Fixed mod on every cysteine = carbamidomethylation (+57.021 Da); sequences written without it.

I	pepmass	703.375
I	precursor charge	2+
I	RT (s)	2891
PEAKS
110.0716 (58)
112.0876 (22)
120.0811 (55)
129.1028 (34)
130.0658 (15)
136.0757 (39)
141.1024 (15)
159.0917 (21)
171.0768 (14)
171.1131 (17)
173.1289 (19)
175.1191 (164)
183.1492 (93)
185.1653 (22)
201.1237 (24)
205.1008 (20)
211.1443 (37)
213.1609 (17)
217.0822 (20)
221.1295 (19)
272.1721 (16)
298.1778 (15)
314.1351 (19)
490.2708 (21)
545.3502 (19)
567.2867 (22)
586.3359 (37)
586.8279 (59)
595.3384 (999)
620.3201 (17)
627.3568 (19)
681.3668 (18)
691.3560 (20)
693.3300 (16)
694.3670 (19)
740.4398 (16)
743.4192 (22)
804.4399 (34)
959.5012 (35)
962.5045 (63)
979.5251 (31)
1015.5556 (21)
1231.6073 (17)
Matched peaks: 175.1191 = y1 +R, 545.3502 = y4 +TLR, 979.5251 = y8, 490.2708 = y8^2, 595.3384 = y10^2 +PI, 217.0822 = b2 +TD, 314.1351 = b3 +P, 804.4399 = y6-NH3, 962.5045 = y8-NH3, 586.3359 = y10-H2O^2, 586.8279 = y10-NH3^2, 694.3670 = p-H2O^2, 173.1289 = internal-IS-CO, 183.1492 = internal-PI-CO, 201.1237 = internal-IS, 211.1443 = internal-PI, 298.1778 = internal-PIS, 112.0876 = imm. R-NH3, 120.0811 = imm. F
Likeliest peptide: TDPISAFETLRR, 90%
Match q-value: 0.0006
From protein: Transcriptional activator protein traR (FRAAL6620, Q0RBE3)
Residues: 200-211
Protein's organism: Frankia alni
Observed mass: 1404.735 Da
Order not fixed by the main ion series: T1-D2, S5-E8, T9-R11

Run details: Sample source (organism): Frankia alni ACN14a. Sample conditions: strain: ACN14a. The peptides come from proteins digested with trypsin. The data come from Q Exactive.